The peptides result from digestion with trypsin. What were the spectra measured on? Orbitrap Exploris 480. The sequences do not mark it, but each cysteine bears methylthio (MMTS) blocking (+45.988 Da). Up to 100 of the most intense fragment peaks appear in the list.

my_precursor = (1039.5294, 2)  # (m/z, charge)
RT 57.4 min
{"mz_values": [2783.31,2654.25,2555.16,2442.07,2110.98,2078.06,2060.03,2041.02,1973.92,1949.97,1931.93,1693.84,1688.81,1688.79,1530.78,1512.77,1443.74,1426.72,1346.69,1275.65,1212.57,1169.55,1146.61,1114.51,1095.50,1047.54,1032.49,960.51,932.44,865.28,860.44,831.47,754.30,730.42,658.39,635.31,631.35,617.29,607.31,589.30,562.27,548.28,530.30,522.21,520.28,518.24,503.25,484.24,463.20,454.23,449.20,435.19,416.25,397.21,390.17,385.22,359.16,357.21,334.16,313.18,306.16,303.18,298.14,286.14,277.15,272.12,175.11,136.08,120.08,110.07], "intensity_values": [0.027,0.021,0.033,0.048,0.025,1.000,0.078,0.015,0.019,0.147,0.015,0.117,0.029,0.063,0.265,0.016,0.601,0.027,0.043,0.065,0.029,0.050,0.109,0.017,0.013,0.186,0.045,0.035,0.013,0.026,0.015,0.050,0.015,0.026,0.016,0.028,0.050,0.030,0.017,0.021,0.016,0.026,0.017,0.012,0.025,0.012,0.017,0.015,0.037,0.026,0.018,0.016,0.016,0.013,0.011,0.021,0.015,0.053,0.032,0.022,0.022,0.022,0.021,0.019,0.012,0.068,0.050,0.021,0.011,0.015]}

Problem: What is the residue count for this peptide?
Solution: Peptide length = 19 residues.

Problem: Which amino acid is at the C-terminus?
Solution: Arginine, i.e. R.

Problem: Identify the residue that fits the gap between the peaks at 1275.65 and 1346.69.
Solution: The gap comes to 71.04. The residue that fits is alanine (A), residue mass 71.04.

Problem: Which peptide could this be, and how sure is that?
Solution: VGN(deam)IYSPAEVSETVTNIQR [fairly confident]

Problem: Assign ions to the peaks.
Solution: 136.08 Y immonium; 272.12 b3; 277.15 int(IY); 286.14 int(GN(deam)I); 298.14 int(PAE); 303.18 y2; 397.21 int(PAEV); 449.20 int(GN(deam)IY); 484.24 int(PAEVS); 520.28 a5; 548.28 b5; 607.31 a6; 617.29 b6-H2O; 631.35 y5; 635.31 b6; 730.42 y6; 831.47 y7; 932.44 b9; 960.51 y8; 1047.54 y9; 1146.61 y10; 1275.65 y11; 1346.69 y12; 1426.72 y13-NH3; 1443.74 y13; 1512.77 y14-H2O; 1530.78 y14; 1693.84 y15

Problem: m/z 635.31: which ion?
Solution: Peak m/z 635.31 -> b6: the first 6 residues (VGNIYS), charge 1+.

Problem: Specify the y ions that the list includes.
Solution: y2, y5, y6, y7, y8, y9, y10, y11, y12, y13, y14 and y15.

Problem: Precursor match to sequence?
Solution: Error +5.5 ppm vs. calculated m/z 1039.5237.

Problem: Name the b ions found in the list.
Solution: b3, b5, b6 and b9.